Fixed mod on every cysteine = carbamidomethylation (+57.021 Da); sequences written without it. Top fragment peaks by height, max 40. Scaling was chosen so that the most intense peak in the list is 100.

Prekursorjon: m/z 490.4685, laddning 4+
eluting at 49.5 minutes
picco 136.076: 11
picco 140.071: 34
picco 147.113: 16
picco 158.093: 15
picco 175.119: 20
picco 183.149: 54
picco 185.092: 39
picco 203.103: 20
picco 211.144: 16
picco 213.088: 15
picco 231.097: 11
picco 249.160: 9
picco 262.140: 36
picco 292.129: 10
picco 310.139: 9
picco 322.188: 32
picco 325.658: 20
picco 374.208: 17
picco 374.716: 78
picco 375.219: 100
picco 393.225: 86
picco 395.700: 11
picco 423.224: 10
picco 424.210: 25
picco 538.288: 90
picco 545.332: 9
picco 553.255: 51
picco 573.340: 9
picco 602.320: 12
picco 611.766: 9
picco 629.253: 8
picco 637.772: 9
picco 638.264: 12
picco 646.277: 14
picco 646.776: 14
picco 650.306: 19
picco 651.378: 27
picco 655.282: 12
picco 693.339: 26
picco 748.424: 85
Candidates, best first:
1. NAVHFANEHDSSPCAFR - 0.90
Formula: C83H119N27O27S | Calculated mass: 1957.8489 Da | Mass error: -2.1 ppm | Intensity explained: 27% | Cleavages seen: 6 of 16 | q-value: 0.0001 | Organism: Helicobacter pylori | Neutral mass: 1957.845 Da | Order not shown by the fragments: N1-S11
Annotation:
175.119: y1
322.188: y2
393.225: y3
553.255: y4
650.306: y5
325.658: y5^2
611.766: b11^2
655.282: b12^2
646.277: b12-H2O^2
158.093: a2
646.776: b12-H2O^2 M+1

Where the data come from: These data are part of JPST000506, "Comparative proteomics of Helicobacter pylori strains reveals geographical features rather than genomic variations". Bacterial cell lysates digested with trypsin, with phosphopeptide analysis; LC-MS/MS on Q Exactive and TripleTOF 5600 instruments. Experimental condition: organism: Helicobacter pylori. The protein sample was treated with trypsin for digestion.